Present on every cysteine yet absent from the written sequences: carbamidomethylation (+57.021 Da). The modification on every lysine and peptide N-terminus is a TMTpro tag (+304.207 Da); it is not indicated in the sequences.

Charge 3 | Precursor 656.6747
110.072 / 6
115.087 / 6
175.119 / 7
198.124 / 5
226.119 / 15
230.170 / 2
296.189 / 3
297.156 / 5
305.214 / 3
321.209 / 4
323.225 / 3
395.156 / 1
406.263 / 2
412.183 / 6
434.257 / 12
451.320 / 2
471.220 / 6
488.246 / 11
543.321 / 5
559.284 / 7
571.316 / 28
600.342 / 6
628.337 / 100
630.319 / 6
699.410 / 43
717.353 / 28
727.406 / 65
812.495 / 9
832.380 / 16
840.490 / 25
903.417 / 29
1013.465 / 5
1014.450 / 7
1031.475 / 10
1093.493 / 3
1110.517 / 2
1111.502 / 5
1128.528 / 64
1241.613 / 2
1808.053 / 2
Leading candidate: EHGVIPQADSAAPSER (prob. 99%)
PTMs: only the fixed ones | Monoisotopic mass: 1967.0033 Da | Precursor mass error: -0.5 ppm | Bonds covered: 13 of 15 | Protein match: DnaJ homolog subfamily C member 2 (DNAJC2, A0A9F2PMY2) | Protein's organism: Python bivittatus | Residues the ladder does not order: P13-E15
What each peak is:
ion	m/z
immonium H	110.072
y1	175.119
internal-PQ-28	198.124
internal-PQ	226.119
internal-PQA	297.156
intact tag	305.214
a1	406.263
internal-PQAD	412.183
b1	434.257
y4-17	471.220
y4	488.246
a2	543.321
y5	559.284
b2	571.316
a3	600.342
b3	628.337
y6	630.319
a4	699.410
y7	717.353
b4	727.406
a5	812.495
y8	832.380
b5	840.490
y9	903.417
y10-18	1013.465
y10-17	1014.450
y10	1031.475
y11-18	1110.517
y11-17	1111.502
y11	1128.528
y12	1241.613

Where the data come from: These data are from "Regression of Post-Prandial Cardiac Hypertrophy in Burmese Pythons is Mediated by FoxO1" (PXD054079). Organism(s): Python bivittatus. Digestion: trypsin. Note that the instrument was Q Exactive HF-X. Note that fragments of known charge are reported as if singly charged.